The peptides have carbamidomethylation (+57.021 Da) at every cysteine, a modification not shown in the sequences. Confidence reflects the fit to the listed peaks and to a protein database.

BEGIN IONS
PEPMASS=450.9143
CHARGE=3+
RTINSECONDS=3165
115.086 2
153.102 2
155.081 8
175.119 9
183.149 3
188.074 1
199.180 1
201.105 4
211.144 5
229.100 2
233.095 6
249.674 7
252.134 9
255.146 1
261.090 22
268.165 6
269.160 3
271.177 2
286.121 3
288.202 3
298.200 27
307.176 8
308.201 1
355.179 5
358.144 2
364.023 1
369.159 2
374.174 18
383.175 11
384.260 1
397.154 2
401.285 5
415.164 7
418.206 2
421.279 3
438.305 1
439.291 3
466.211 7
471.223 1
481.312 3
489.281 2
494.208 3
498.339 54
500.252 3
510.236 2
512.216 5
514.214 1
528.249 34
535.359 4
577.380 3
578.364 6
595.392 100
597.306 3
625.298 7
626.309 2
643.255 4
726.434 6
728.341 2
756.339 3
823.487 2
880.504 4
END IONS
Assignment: MEIPGPMPPLIR
How sure: near certain
Modified residues: none
Chemical formula: C61H103N15O15S2
Monoisotopic mass: 1349.7199 Da
Precursor error: +0.8 ppm
From protein: Retinoic acid receptor gamma (RARG, P13631)
Species: Homo sapiens
Measured neutral mass: 1349.721 Da
Order taken from the database: M1-E2
Fragment matches: y1+ 175.119; y2+ 288.202; y3+ 401.285; y4+ 498.339; y4++ 249.674; y5+ 595.392; y5++ 298.200; y6+ 726.434; y7+ 823.487; y8+ 880.504; y9++ 489.281; b2+ 261.090; b3+ 374.174; b4+ 471.223; b5+ 528.249; b6+ 625.298; b7+ 756.339; y2-NH3+ 271.177; y3-NH3+ 384.260; y4-NH3+ 481.312; y5-NH3+ 578.364; b5-H2O+ 510.236; a2+ 233.095; a5+ 500.252; a6+ 597.306; a7+ 728.341; internal PG 155.081; internal IP-CO 183.149; internal PM-CO 201.105; internal IP 211.144; internal PM 229.100; internal PGP 252.134; internal IPG 268.165; internal GPM 286.121; internal PGPM 383.175; internal PPLI 421.279

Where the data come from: Organism: Homo sapiens. Enzyme: trypsin. Fragmentation used: HCD.